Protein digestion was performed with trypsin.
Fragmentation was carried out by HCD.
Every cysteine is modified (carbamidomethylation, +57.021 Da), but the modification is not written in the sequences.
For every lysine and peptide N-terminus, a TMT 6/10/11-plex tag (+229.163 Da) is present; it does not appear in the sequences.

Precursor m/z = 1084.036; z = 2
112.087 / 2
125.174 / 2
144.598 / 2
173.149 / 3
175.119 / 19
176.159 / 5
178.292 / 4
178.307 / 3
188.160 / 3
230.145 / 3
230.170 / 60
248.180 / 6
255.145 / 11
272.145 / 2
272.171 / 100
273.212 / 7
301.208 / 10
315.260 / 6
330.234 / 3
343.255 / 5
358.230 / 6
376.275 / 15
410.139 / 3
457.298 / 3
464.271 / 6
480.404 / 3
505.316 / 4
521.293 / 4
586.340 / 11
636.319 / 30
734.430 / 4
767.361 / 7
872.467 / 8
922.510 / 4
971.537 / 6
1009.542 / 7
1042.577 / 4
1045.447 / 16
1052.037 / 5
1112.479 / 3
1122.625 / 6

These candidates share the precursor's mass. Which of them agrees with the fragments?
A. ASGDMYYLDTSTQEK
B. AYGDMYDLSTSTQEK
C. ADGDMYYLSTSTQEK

It's B: AYGDMYDLSTSTQEK.

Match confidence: 0.99
Ion assignments:
y1	376.275
y2	505.316
y4	734.430
y6	922.510
y7	1009.542
y8	1122.625
b1	301.208
b2	464.271
b3	521.293
b4	636.319
b5	767.361
b7	1045.447
a1	273.212
internal DMY	410.139
tag ion	230.170